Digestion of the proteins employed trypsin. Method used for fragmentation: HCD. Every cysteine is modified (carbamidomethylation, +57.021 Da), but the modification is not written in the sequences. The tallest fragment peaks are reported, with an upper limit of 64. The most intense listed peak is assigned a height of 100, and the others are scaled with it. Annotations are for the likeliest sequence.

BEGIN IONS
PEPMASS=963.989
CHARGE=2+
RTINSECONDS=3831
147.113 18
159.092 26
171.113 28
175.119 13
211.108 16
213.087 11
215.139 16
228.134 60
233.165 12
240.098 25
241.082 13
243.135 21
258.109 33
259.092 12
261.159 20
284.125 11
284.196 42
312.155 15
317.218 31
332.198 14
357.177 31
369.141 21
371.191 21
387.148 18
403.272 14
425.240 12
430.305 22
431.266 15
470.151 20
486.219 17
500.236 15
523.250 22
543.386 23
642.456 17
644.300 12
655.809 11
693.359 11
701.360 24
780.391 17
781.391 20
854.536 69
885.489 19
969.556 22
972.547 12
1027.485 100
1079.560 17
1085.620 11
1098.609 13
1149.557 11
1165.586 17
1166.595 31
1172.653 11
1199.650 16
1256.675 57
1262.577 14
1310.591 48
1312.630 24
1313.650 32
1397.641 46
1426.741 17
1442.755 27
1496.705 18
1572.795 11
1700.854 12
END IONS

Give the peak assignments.
175.119: y1+ | 701.360: y5+ | 1027.485: y8+ | 1310.591: y11+ | 655.809: y11++ | 1397.641: y12+ | 1496.705: y13+ | 171.113: b2+ | 284.196: b3+ | 431.266: b4+ | 403.272: a4+ | 284.125: int(PAD) | 332.198: int(ALF)

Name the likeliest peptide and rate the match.
VALFVSPADPNDYYSLR
P(correct): 0.99

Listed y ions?
y1, y5, y8, y11, y12 and y13.

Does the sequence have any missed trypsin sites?
None.